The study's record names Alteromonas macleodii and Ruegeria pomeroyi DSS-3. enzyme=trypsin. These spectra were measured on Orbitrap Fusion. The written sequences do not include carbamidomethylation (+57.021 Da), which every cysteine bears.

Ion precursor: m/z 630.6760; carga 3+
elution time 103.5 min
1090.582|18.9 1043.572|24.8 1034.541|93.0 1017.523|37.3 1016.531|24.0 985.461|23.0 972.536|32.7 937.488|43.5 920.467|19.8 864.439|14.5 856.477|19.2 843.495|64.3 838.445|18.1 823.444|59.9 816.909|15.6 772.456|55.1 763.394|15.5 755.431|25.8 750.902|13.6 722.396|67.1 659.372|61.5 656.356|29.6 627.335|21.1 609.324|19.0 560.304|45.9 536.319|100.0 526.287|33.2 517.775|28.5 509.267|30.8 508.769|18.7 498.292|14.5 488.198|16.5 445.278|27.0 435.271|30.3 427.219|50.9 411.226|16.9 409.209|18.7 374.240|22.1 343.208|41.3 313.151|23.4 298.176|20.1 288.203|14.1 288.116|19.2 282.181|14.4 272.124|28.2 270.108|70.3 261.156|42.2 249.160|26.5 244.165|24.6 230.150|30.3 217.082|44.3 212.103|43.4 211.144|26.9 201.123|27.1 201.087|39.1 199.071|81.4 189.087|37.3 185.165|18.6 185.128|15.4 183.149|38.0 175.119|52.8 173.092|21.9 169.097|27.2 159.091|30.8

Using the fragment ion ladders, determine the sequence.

The precursor at m/z 630.6760 with charge 3+ has a neutral mass of 1889.006 Da.

From a start of water plus a proton (19.018), the y ions read from the C-terminal end:
y1 175.119: +156.101 = R
y2 288.203: +113.084 = L/I
y3 435.271: +147.068 = F
y4 536.319: +101.048 = T
y5 722.396: +186.077 = W
y6 823.444: +101.048 = T
y7 937.488: +114.044 = N
y8 1034.541: +97.053 = P
Between the last y ion and the whole peptide (MH+): 855.47 = a gap of unknown composition

b series (read from the N-terminus; start 1.007, a proton):
b2 230.150: +229.143 = a gap that could be K + T
b? 656.356: +426.206 = a gap of unknown composition
b? 755.431: +99.075 = V
b? 856.477: +101.046 = T

So far the sequence reads [229.143][426.206]VTPNTWTFLR, with masses in place of the unread parts. Leu and Ile weigh the same, so both are written L.

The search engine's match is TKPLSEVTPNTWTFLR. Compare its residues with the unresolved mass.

Gap 229.143 -> TK (229.143)
Gap 426.206 -> PLSE (426.211)
The whole peptide comes to 1889.005 Da, against 1889.006 measured.

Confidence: firm
Annotation: 159.091 = imm(W) | 175.119 = y1+ | 230.150 = b2+ | 288.203 = y2+ | 298.176 = internal PLS | 313.151 = internal TPN | 427.219 = internal PLSE | 435.271 = y3+ | 508.769 = y8-H2O++ | 517.775 = y8++ | 526.287 = internal PLSEV | 536.319 = y4+ | 609.324 = y10-NH3++ | 627.335 = internal PLSEVT | 656.356 = b6+ | 722.396 = y5+ | 755.431 = b7+ | 823.444 = y6+ | 856.477 = b8+ | 920.467 = y7-NH3+ | 937.488 = y7+ | 1016.531 = y8-H2O+ | 1017.523 = y8-NH3+ | 1034.541 = y8+